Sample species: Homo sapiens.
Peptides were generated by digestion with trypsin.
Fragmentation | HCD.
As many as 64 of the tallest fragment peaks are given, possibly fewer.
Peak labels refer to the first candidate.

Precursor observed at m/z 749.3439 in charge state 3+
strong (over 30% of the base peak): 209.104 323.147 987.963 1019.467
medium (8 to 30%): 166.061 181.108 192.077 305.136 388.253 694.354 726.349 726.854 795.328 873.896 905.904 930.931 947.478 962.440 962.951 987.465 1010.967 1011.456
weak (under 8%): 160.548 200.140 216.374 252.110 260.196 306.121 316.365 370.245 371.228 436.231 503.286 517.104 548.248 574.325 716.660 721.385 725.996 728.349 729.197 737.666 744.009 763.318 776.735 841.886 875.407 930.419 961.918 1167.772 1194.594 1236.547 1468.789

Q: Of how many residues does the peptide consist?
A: Residues: 19.

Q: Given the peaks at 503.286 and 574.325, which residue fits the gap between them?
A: The distance between the peaks is 71.039, which fits the residue mass of alanine (A), 71.037.

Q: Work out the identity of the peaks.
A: 260.196 y2; 388.253 y3; 503.286 y4; 574.325 y5; 721.385 y6; 947.478 y8; 726.349 y12^2+; 905.904 y15^2+; 962.440 y16^2+; 1019.467 y17^2+; 209.104 b2; 323.147 b3; 436.231 b4; 795.328 b7; 763.318 b13^2+; 370.245 y3-H2O; 371.228 y3-NH3; 694.354 y12-CH4SO^2+; 873.896 y15-CH4SO^2+; 987.465 y17-CH4SO^2+; 1010.967 y17-NH3^2+; 305.136 b3-H2O; 306.121 b3-NH3; 548.248 b5-NH3; 181.108 a2; 252.110 int(HN); 726.854 y12^2+ iso1

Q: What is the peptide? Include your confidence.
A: AHNIEDDSRM[Oxidation]NPEFADQIK (very strong)

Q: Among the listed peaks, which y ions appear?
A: y2, y3, y4, y5, y6, y8, y12, y15, y16 and y17.

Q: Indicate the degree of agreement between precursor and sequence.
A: m/z (calc) = 749.3429; error = +1.3 ppm.

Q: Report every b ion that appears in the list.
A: b2, b3, b4, b7 and b13.

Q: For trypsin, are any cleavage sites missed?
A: Yes, 1: after R9.